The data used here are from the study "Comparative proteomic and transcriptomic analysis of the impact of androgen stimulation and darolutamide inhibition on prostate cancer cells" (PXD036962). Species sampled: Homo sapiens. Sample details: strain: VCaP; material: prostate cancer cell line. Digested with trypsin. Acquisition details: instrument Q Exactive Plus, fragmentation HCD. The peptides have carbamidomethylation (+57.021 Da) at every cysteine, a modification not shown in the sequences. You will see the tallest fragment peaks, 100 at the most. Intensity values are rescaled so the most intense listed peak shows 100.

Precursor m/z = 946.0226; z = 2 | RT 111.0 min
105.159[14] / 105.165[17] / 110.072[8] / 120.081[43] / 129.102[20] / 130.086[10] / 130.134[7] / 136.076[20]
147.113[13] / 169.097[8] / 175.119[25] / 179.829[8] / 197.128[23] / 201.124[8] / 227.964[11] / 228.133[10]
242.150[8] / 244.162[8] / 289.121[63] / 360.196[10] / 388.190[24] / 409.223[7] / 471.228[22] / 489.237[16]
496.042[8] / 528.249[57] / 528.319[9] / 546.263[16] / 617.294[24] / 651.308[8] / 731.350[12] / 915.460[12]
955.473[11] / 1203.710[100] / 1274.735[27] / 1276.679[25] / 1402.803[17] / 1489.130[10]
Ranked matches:
- [Formyl]-LM[Oxidation]VTGAAPVSATVLTFLR | possible, 40%
Assignments: 175.119 [y1], 1203.710 [y11], 1274.735 [y12], 1402.803 [y14], 289.121 [b2], 388.190 [b3], 489.237 [b4], 546.263 [b5], 617.294 [b6], 471.228 [b4-H2O], 528.249 [b5-H2O], 360.196 [a3], 169.097 [internal AP], 197.128 [internal PV], 201.124 [internal VT], 120.081 [imm F]